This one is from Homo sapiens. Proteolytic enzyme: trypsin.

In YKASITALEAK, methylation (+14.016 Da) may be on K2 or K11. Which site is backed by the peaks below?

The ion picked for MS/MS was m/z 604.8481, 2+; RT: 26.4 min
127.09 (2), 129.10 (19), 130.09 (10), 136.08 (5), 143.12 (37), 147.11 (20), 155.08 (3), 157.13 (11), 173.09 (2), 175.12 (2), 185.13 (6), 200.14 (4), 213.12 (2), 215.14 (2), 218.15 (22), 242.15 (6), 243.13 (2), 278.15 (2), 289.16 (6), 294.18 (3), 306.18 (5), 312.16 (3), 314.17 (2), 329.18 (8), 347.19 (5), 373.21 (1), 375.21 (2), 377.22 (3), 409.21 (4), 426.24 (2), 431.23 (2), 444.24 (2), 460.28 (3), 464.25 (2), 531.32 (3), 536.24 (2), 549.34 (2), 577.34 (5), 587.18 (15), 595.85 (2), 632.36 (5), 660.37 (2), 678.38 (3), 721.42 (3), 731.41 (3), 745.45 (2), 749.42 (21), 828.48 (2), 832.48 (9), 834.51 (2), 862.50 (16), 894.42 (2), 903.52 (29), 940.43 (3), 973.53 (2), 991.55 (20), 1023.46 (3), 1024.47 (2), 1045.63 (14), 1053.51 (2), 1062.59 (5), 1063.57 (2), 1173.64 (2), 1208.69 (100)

Modification site K2, peptide YK(me)ASITALEAK. The evidence from y2 at 218.15, b7 at 749.42 and y9 at 903.52 fits K2 and not K11.

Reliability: 90%
Matched peaks: 129.10 [y1-18]; 130.09 [y1-17]; 136.08 [Y immonium]; 147.11 [y1]; 155.08 [internal-TA-18]; 157.13 [internal-AL-28]; 173.09 [internal-TA]; 185.13 [internal-AL]; 200.14 [y2-18]; 215.14 [internal-IT]; 218.15 [y2]; 243.13 [internal-LE]; 289.16 [b2-17]; 306.18 [b2]; 314.17 [internal-ALE]; 329.18 [y3-18]; 347.19 [y3]; 373.21 [internal-ASIT]; 375.21 [b7^2]; 377.22 [b3]; 460.28 [y4]; 464.25 [b4]; 531.32 [y5]; 549.34 [a5]; 577.34 [b5]; 595.85 [parent-18^2]; 632.36 [y6]; 660.37 [b6-18]; 678.38 [b6]; 721.42 [a7]; 731.41 [b7-18]; 745.45 [y7]; 749.42 [b7]; 832.48 [y8]; 834.51 [a8]; 862.50 [b8]; 903.52 [y9]; 973.53 [b9-18]; 991.55 [b9]; 1045.63 [y10]; 1062.59 [b10]; 1208.69 [parent]